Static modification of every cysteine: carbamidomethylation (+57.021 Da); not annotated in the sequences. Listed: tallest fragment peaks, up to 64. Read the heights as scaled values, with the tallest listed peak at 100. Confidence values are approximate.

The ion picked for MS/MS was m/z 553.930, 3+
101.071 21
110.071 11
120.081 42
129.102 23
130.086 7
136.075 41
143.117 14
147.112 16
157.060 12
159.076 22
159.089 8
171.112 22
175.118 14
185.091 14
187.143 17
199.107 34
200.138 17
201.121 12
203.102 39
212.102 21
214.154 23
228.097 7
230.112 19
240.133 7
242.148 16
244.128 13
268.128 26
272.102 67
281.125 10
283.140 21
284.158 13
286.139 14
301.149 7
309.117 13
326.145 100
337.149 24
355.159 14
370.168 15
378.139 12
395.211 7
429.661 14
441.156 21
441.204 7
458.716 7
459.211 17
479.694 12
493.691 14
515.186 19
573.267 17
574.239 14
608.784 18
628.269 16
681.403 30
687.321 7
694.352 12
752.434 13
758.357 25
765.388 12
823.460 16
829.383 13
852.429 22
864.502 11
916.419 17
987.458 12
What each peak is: [(175.118, "y1 +R"), (459.211, "y3 +HM(+15.99)"), (230.112, "y3++"), (574.239, "y4 +D"), (687.321, "y5 +I"), (758.357, "y6 +A"), (829.383, "y7 +A"), (916.419, "y8 +S"), (458.716, "y8++"), (987.458, "y9 +A"), (573.267, "y11++ +SA"), (608.784, "y12++ +A"), (199.107, "b2 +(+27.99)-GL"), (286.139, "b3 +S"), (395.211, "y3-CH4SO"), (852.429, "y8-CH4SO"), (268.128, "b3-H2O"), (355.159, "b4-H2O"), (171.112, "a2"), (301.149, "int AASA"), (110.071, "Imm-H")]
Top hit: (+27.99)-GLSSAASAASAAIDHM(+15.99)R (more likely than not) / GLS(+27.99)SAASAASAAIDHM(+15.99)R (less likely) / GLSS(+27.99)AASAASAAIDHM(+15.99)R (less likely)
Observed mass: 1658.768 Da

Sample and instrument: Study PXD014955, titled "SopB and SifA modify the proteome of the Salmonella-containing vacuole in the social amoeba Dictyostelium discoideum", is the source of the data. The study's record names Dictyostelium discoideum and Salmonella enterica subsp. enterica serovar Typhimurium str. 14028S. Vacuole-enriched fractions run on NuPAGE 4-12% gel, each lane cut into 10 slices, reduced, alkylated, in-gel trypsin digestion, C18 desalting; nano-LC (EASY-nLC 1000, 15 cm C18, 30 min gradient) on Q Exactive Plus, DDA top-10 HCD. Sample details: fraction: gel slice 7. Digestion enzyme: trypsin. Peptides were fragmented with HCD.